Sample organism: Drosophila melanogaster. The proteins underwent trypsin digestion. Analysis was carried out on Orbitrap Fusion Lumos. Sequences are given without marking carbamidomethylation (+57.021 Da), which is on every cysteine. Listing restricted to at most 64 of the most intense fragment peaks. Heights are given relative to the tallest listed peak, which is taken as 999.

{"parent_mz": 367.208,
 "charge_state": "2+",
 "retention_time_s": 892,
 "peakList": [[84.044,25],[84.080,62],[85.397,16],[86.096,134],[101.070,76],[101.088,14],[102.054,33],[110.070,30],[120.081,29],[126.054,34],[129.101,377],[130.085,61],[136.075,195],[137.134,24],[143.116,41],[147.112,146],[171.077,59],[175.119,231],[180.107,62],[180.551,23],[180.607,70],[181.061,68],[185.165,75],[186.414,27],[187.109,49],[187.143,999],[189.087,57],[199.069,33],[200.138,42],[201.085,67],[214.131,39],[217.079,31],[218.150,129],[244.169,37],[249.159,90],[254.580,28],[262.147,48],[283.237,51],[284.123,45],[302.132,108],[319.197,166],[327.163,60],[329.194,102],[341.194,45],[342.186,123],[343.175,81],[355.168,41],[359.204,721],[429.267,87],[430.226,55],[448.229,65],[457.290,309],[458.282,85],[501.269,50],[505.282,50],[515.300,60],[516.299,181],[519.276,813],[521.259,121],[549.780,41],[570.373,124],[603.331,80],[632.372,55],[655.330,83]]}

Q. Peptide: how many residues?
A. Peptide length = 7 residues.

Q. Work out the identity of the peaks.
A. y1 = 147.11, y2 = 218.15, y3 = 319.20, y5 = 519.28, y1-H2O = 129.10, y1-NH3 = 130.09, y2-H2O = 200.14, y4-H2O = 430.23, y5-H2O = 501.27, a2 = 187.14, int AET-H2O = 284.12, int AET = 302.13, Imm-E-H2O = 84.04, Imm-K-NH3 = 84.08, Imm-L/I = 86.10, Imm-E = 102.05

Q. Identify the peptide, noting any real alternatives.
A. TIAETAK (high, 95%)

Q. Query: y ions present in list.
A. y1, y2, y3 and y5.

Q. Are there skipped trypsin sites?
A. None present.

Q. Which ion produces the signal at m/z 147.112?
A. Identity of m/z 147.112: y1 - the last residue (K), charge 1+.